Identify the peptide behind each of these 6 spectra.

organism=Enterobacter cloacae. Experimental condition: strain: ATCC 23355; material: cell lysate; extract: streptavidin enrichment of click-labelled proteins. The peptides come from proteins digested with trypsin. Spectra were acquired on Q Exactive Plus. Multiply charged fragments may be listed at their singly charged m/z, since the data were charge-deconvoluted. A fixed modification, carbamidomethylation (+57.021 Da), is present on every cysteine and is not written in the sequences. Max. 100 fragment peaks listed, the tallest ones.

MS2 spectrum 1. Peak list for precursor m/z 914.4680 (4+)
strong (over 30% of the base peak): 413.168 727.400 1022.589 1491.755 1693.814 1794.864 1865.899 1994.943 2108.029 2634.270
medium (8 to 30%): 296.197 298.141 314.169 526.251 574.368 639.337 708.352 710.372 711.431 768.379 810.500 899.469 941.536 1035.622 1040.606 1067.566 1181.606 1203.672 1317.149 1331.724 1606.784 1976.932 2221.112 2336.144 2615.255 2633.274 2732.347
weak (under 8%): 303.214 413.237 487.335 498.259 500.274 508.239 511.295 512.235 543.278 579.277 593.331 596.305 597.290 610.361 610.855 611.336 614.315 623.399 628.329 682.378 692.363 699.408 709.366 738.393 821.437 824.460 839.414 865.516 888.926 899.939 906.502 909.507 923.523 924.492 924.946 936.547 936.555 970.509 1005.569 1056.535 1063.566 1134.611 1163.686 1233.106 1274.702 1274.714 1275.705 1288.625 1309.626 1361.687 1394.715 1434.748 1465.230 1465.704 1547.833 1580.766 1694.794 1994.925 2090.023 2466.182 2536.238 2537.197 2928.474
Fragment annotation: 296.197: internal PVV, 298.141: internal PAE, 303.214: y2, 314.169: b3, 413.168: internal PAED, 413.237: b4, 487.335: y4, 500.274: b5, 526.251: internal PAEDL, 574.368: y5, 593.331: y10-H2O++, 596.305: b6-H2O, 597.290: b6-NH3, 614.315: b6, 639.337: internal PAEDLI, 699.408: a7, 710.372: b7-NH3, 711.431: y6, 727.400: b7, 810.500: y7, 824.460: b8, 888.926: y16-H2O++, 906.502: b9-NH3, 923.523: b9, 924.946: y17-NH3++, 941.536: y8, 1005.569: b10-NH3, 1022.589: b10, 1040.606: y9, 1203.672: y10, 1233.106: y22++, 1274.702: y11, 1275.705: y11 isotope, 1317.149: y24++, 1331.724: y12, 1434.748: b14, 1491.755: y13, 1547.833: b15, 1606.784: y14, 1693.814: y15, 1694.794: y15 isotope, 1794.864: y16, 1865.899: y17, 1976.932: y18-H2O, 1994.943: y18, 2090.023: y19-H2O, 2108.029: y19, 2221.112: y20, 2336.144: y21, 2536.238: y23, 2615.255: b25, 2633.274: y24, 2634.270: y24 isotope, 2732.347: y25, 2928.474: y27
Candidate sequences:
1. LAEVSNLPVVPAEDLIEATSDCGAYVMVHSALKR	firm
Molecular formula: C159H260N42O52S2

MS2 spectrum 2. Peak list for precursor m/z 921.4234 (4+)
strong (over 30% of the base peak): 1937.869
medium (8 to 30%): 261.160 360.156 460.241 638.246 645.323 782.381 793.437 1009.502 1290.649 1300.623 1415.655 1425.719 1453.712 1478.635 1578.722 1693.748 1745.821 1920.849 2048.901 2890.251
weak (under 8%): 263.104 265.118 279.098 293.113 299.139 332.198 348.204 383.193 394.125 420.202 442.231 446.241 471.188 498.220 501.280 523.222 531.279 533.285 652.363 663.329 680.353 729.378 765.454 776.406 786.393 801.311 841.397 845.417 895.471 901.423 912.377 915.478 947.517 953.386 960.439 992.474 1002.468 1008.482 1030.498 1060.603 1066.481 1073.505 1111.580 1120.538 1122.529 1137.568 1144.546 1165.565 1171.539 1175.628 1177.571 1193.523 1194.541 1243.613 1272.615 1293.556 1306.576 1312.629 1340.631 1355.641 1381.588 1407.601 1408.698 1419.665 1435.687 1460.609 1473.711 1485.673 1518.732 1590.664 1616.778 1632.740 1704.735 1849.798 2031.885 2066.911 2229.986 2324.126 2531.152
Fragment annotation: 261.160: b2, 263.104: internal FD, 265.118: internal YE-CO, 279.098: internal DY, 293.113: internal YE, 332.198: b3, 348.204: internal PHL, 360.156: internal PFD, 383.193: internal PGID, 394.125: internal DDY, 420.202: internal ANPH, 442.231: y4-H2O, 446.241: b4, 460.241: y4, 498.220: internal PGIDD, 523.222: internal PFDY, 531.279: y5, 638.246: internal PFDYD, 645.323: y6, 652.363: a6, 663.329: b6-NH3, 680.353: b6, 776.406: b7-NH3, 782.381: y7, 793.437: b7, 801.311: internal PFDYDY, 895.471: y8, 947.517: b9, 960.439: y16-H2O++, 992.474: y9-NH3, 1009.502: y9, 1060.603: b10, 1120.538: y10-NH3, 1137.568: y10, 1175.628: b11, 1290.649: b12, 1300.623: y11, 1415.655: y12, 1425.719: a13, 1453.712: b13, 1578.722: y13, 1616.778: b14, 1693.748: y14, 1745.821: b15, 1920.849: y16-NH3, 1937.869: y16, 2048.901: y17-H2O, 2066.911: y17, 2229.986: y18, 2890.251: y24
Candidate sequences:
1. IFANPHLPGIDDYYEPFDYDYQNLHNAPESK	good
2. IFANPHLPGLDDYYEPFDYDYQNLHNAPESK	speculative
Molecular formula: C170H232N40O53

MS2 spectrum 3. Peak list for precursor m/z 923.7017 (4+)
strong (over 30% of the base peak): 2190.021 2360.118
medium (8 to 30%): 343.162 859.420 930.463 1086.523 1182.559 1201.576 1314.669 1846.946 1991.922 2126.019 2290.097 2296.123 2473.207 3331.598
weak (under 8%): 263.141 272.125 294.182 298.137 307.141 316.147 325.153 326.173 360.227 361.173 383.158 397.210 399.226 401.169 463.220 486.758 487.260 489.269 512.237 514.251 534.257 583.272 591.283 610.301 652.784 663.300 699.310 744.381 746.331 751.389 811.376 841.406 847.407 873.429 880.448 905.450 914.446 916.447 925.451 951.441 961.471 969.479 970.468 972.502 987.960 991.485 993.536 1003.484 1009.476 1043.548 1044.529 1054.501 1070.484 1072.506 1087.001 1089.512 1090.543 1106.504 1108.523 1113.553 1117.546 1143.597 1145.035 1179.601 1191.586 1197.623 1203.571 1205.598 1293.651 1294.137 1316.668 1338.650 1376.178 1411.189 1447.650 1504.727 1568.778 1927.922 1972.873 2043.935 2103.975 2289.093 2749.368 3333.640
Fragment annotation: 263.141: internal YV, 272.125: internal EAA, 326.173: internal PVE, 343.162: b4-H2O, 360.227: y4, 361.173: b4, 397.210: internal PVEA, 399.226: internal TTPV, 463.220: internal DAYL, 489.269: y5, 512.237: internal PVEAD, 583.272: y16+++, 591.283: y11++, 751.389: y7, 951.441: y9-H2O, 969.479: y9, 970.468: y9 isotope, 987.960: y18-NH3++, 1086.523: y20-H2O++, 1087.001: y20-NH3++, 1106.504: b11, 1117.546: y11-CH4SO, 1145.035: y21++, 1182.559: b34+++, 1191.586: b23++, 1201.576: b12-H2O, 1293.651: y24++, 1294.137: y24++ isotope, 1314.669: b13-H2O, 1447.650: y13, 1927.922: y18-CH4SO, 1991.922: y18, 2126.019: y20-CH4SO, 2190.021: y20, 2289.093: y21, 2296.123: y22-CH4SO, 2360.118: y22, 2473.207: y23, 2749.368: y25, 3331.598: y31
Candidate sequences:
1. ASTTPVEADAYLIAVPTPFKGDHEPDM[+15.9949]AYVEAAAK	good
2. ASTTPVEADAYLIAVPTPFKGDHEPDM[+15.9949]AFVESAAK	speculative
Molecular formula: C165H251N39O55S

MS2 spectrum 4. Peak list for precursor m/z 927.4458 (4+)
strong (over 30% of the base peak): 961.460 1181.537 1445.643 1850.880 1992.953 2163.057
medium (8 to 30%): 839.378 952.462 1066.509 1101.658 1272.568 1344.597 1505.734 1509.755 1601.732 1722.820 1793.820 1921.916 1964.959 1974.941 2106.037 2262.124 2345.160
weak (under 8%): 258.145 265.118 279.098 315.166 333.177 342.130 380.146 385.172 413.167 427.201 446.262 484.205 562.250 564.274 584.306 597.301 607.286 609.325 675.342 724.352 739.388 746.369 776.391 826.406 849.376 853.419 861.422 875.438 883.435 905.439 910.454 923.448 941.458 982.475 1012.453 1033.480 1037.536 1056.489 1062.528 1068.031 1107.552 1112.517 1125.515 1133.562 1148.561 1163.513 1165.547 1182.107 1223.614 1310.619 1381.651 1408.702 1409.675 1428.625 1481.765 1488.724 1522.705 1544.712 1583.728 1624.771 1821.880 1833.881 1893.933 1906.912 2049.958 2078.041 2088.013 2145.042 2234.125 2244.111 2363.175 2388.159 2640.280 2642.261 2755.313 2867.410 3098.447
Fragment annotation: 258.145: internal GVT, 265.118: internal TY, 279.098: internal YD, 315.166: y3-H2O, 333.177: y3, 342.130: internal PDE, 380.146: internal TYD, 385.172: internal PTAD, 413.167: internal PDEA, 446.262: y4, 484.205: internal PDEAA, 584.306: b6, 609.325: y5, 724.352: y6, 746.369: b14-H2O++, 839.378: y7, 861.422: b16++, 923.448: b9-H2O, 941.458: b9, 952.462: y8, 961.460: b18++, 1033.480: b29+++, 1056.489: b10, 1066.509: y9, 1163.513: y10-H2O, 1181.537: y10, 1344.597: y11, 1428.625: y12-NH3, 1445.643: y12, 1481.765: a14, 1509.755: b14, 1544.712: y13, 1583.728: y14-H2O, 1601.732: y14, 1850.880: b17, 1893.933: a18, 1921.916: b18, 1964.959: a19, 1974.941: b19-H2O, 1992.953: b19, 2078.041: a20, 2088.013: b20-H2O, 2106.037: b20, 2145.042: b21-H2O, 2163.057: b21, 2234.125: a22, 2244.111: b22-H2O, 2262.124: b22, 2345.160: b23-H2O, 2363.175: b23, 2755.313: b26, 3098.447: b29
Candidate sequences:
1. KAPTADLEDDRPSLPDEAALGVTYDNIDDYLEGK	firm
Molecular formula: C160H248N40O61

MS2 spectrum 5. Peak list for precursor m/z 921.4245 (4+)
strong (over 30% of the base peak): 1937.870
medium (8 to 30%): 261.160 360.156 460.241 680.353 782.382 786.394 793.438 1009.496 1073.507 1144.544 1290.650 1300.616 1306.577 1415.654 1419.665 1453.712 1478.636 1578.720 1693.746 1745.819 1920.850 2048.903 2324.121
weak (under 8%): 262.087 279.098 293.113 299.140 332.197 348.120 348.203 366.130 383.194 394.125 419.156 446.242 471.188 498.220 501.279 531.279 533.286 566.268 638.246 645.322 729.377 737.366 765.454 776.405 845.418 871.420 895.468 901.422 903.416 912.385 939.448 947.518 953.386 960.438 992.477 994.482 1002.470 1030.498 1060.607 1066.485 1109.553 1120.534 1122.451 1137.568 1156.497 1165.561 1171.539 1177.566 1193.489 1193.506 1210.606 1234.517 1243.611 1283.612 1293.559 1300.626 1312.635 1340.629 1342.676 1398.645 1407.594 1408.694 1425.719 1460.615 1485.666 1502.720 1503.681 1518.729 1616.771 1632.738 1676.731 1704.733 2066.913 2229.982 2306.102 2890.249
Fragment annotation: 261.160: b2, 279.098: internal DY, 293.113: internal YE, 332.197: b3, 348.203: internal PHL, 360.156: internal PFD, 383.194: internal PGID, 394.125: internal DDY, 446.242: b4, 460.241: y4, 498.220: internal PGIDD, 531.279: y5, 638.246: internal PFDYD, 645.322: y6, 680.353: b6, 776.405: b7-NH3, 782.382: y7, 793.438: b7, 895.468: y8, 947.518: b9, 960.438: y16-H2O++, 992.477: y9-NH3, 1060.607: b10, 1120.534: y10-NH3, 1137.568: y10, 1283.612: y11-NH3, 1290.650: b12, 1300.626: y11, 1398.645: y12-NH3, 1415.654: y12, 1425.719: a13, 1453.712: b13, 1578.720: y13, 1616.771: b14, 1676.731: y14-NH3, 1693.746: y14, 1745.819: b15, 1920.850: y16-NH3, 1937.870: y16, 2048.903: y17-H2O, 2066.913: y17, 2229.982: y18, 2890.249: y24
Candidate sequences:
1. IFANPHLPGIDDYYEPFDYDYQNLHNAPESK	good
2. IFANPHLPGLDDYYEPFDYDYQNLHNAPESK	speculative
Molecular formula: C170H232N40O53

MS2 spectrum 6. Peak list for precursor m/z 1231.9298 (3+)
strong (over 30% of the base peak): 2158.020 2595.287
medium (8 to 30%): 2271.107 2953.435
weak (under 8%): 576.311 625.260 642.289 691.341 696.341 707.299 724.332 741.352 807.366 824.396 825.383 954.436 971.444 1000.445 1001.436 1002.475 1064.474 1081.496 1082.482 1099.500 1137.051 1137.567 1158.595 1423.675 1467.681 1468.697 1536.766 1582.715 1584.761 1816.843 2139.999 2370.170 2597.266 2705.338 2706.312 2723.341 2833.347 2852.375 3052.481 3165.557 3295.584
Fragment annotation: 576.311: y5, 625.260: b6-NH3, 642.289: b6, 691.341: y6, 724.332: b7-NH3, 741.352: b7, 824.396: b8-H2O, 825.383: b8-NH3, 971.444: b9, 1002.475: y9, 1081.496: b10-H2O, 1082.482: b10-NH3, 1099.500: b10, 1158.595: y10, 1423.675: b13, 1468.697: y26-NH3++, 1536.766: b14, 1816.843: y16, 2139.999: y19-H2O, 2158.020: y19, 2271.107: y20, 2370.170: y21, 2595.287: y23, 2705.338: y24-H2O, 2706.312: y24-NH3, 2723.341: y24, 2852.375: y25, 2953.435: y26, 3052.481: y27, 3295.584: y29
Candidate sequences:
1. VGNQENVTEQPQVIPPFAQQSEDRPVDDSVNTR	good
Molecular formula: C155H245N47O58